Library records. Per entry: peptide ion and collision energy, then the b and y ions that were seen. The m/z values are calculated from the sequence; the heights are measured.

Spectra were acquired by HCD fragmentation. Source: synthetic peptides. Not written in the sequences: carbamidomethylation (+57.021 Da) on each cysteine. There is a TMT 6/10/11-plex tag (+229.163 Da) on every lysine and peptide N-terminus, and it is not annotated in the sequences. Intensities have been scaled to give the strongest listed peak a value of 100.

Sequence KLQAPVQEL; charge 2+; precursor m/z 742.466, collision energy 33
132.102(7%) = y1
261.145(1%) = y2
389.203(8%) = y3
450.308(51%) = b4++
498.834(22%) = b5++
548.368(60%) = b6++
585.324(16%) = y5
587.428(11%) = b1
612.397(100%) = b7++
656.361(6%) = y6
676.919(89%) = b8++
700.512(7%) = b2
828.571(22%) = b3
899.608(35%) = b4
996.661(2%) = b5
1095.729(15%) = b6
1223.788(3%) = b7

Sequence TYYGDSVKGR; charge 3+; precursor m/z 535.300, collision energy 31
175.119(4%) = y1
232.140(1%) = y2
331.218(3%) = b1
388.253(100%) = y5++
445.766(1%) = y6++
474.277(1%) = y7++
494.281(5%) = b2
555.809(2%) = y8++
637.341(5%) = y9++
657.345(3%) = b3
686.879(6%) = b8++
714.366(3%) = b4
715.390(8%) = b9++
829.393(41%) = b5
916.425(3%) = b6

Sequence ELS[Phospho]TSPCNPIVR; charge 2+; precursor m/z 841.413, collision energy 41
175.119(84%) = y1
274.187(12%) = y2
359.213(100%) = b1
472.297(22%) = b2
484.324(30%) = y4
598.367(9%) = y5
855.451(21%) = y7
942.483(10%) = y8
1043.530(7%) = y9

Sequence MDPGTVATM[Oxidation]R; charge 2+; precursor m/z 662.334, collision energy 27
175.119(7%) = y1
361.211(9%) = b1
476.238(100%) = b2
731.360(2%) = b5
830.428(3%) = b6
848.429(33%) = y8
901.465(2%) = b7
963.456(2%) = y9
1002.513(1%) = b8
1149.548(1%) = b9

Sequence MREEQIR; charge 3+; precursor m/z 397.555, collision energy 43
175.119(100%) = y1
259.160(10%) = b2++
288.203(17%) = y2
323.681(5%) = b3++
361.211(19%) = b1
388.202(28%) = b4++
415.728(4%) = y6++
416.262(18%) = y3
452.231(17%) = b5++
545.304(13%) = y4
674.347(17%) = y5
775.397(3%) = b4

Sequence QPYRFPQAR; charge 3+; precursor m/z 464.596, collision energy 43
120.081(35%) = immonium F
175.119(50%) = y1
236.137(5%) = y4++
246.156(10%) = y2
358.229(100%) = b1
374.215(11%) = y3
387.722(36%) = y6++
455.282(4%) = b2
461.261(16%) = b5++
471.267(56%) = y4
509.787(5%) = b6++
517.780(16%) = y8++
573.817(8%) = b7++
609.335(5%) = b8++
618.336(50%) = y5

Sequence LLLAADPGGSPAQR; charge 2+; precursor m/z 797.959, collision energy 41
175.119(19%) = y1
303.178(2%) = y2
343.254(53%) = b1
456.338(39%) = b2
471.267(9%) = y4
558.299(2%) = y5
569.422(21%) = b3
615.321(2%) = y6
640.460(14%) = b4
672.342(2%) = y7
711.497(5%) = b5
769.395(100%) = y8
826.524(17%) = b6
1026.496(1%) = y11
1139.580(1%) = y12
1252.664(1%) = y13

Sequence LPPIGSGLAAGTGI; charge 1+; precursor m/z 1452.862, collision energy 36
189.123(1%) = y2
290.171(2%) = y3
343.254(100%) = b1
418.230(3%) = y5
440.307(28%) = b2
489.267(3%) = y6
537.360(2%) = b3
650.444(12%) = b4
707.465(7%) = b5
794.497(5%) = b6
803.426(4%) = y10
851.519(12%) = b7
964.603(12%) = b8
1013.563(5%) = y12
1035.640(10%) = b9
1106.677(4%) = b10
1110.615(46%) = y13
1163.699(2%) = b11

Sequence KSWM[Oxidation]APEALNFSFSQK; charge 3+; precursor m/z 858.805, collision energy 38
294.218(2%) = b1++
337.734(14%) = b2++
376.276(89%) = y1
430.773(49%) = b3++
504.291(36%) = b4++
504.334(25%) = y2
539.810(47%) = b5++
587.428(20%) = b1
588.336(5%) = b6++
591.366(100%) = y3
652.857(76%) = b7++
688.376(56%) = b8++
738.435(53%) = y4
744.918(15%) = b9++
801.939(18%) = b10++
825.467(81%) = y5
860.539(20%) = b3
972.535(34%) = y6
1007.575(9%) = b4
1078.612(11%) = b5
1086.578(32%) = y7
1199.662(8%) = y8
1270.699(6%) = y9
1304.707(3%) = b7
1496.795(6%) = y11

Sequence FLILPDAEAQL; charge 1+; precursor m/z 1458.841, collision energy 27
377.239(7%) = b1
490.323(18%) = b2
603.407(47%) = b3
716.491(100%) = b4
743.357(18%) = y7
813.544(2%) = b5
856.441(10%) = y8
928.570(25%) = b6
999.608(9%) = b7
1128.650(18%) = b8
1199.687(11%) = b9
1327.746(21%) = b10